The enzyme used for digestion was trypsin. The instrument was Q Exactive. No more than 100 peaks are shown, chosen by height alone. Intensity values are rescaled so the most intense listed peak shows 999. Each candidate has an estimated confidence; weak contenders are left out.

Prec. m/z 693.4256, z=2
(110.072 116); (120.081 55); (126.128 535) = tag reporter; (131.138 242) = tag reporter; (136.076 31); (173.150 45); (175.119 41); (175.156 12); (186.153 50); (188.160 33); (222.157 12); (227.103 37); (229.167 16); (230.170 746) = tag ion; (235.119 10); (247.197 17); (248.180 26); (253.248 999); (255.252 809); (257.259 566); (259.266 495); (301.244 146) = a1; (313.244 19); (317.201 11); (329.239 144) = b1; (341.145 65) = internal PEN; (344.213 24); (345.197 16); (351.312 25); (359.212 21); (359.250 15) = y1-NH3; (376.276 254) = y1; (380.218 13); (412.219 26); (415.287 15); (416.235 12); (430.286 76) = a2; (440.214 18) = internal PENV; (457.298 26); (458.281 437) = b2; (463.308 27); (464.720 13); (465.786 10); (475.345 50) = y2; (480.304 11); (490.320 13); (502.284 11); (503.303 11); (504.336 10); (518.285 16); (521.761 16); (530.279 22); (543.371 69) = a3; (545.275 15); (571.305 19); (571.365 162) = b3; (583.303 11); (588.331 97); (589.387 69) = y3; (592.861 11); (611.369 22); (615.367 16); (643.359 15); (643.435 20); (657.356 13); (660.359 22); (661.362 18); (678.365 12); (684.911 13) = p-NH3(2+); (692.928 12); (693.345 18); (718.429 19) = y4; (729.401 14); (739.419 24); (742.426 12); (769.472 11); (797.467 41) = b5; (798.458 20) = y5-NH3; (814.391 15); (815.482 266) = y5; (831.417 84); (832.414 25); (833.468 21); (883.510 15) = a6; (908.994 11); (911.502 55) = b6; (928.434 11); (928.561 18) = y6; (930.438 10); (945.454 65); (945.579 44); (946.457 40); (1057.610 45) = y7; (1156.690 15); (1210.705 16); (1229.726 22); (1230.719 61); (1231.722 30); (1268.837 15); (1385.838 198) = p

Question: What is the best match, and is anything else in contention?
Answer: [TMT6plex]-VELPENVK[TMT6plex]
Match probability: 99%
Other candidates: none found

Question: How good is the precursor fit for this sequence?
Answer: Theoretical m/z = 693.4239, thus error = +2.5 ppm.

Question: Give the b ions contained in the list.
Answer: b1, b2, b3, b5 and b6.